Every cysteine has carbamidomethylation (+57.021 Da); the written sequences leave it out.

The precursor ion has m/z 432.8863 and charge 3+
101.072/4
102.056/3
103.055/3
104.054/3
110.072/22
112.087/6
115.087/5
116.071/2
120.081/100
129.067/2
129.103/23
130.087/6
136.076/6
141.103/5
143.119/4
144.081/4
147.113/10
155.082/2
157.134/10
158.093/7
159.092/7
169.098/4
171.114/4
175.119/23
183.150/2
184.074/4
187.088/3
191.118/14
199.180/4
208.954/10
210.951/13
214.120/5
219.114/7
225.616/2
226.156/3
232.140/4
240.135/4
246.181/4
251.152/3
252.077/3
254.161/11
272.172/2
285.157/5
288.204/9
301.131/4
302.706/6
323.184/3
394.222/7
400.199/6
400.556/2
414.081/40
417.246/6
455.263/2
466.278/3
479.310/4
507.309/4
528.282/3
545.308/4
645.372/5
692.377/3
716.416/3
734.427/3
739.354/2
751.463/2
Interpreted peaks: 120.081 (Imm-F) | 175.119 (y1) | 254.161 (b2) | 288.204 (y2) | 394.222 (b4-H3PO4) | 158.093 (y1-NH3) | 112.087 (Imm-R-NH3) | 417.246 (y3) | 545.308 (y4) | 101.072 (Imm-Q) | 507.309 (b5-H3PO4) | 528.282 (y4-NH3) | 323.184 (b3-H3PO4) | 102.056 (Imm-E) | 692.377 (y5)
Rank 1: RPS(ph)AIFQELR 0.99
Modifications: phosphorylation on S3
Molecular formula: C54H90N17O18P
Calculated monoisotopic mass: 1295.6387 Da
Precursor error: -1.3 ppm
Intensity explained: 39%
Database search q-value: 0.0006
Observed mass: 1295.637 Da
Stretches of unproven order: R1-P2, S3-I5

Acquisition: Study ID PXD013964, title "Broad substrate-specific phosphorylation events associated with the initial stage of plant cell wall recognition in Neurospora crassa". Biological source: Neurospora crassa. The sample: strain: FGSC 2489; genotype: wild type; medium: Vogel's salts, pre-grown on 2% sucrose; treatment: D-xylose; dose: 2 mM; time: 2 minute; extract: IMAC phosphopeptide enrichment. The proteins underwent trypsin digestion. For these measurements the instrument was Q Exactive.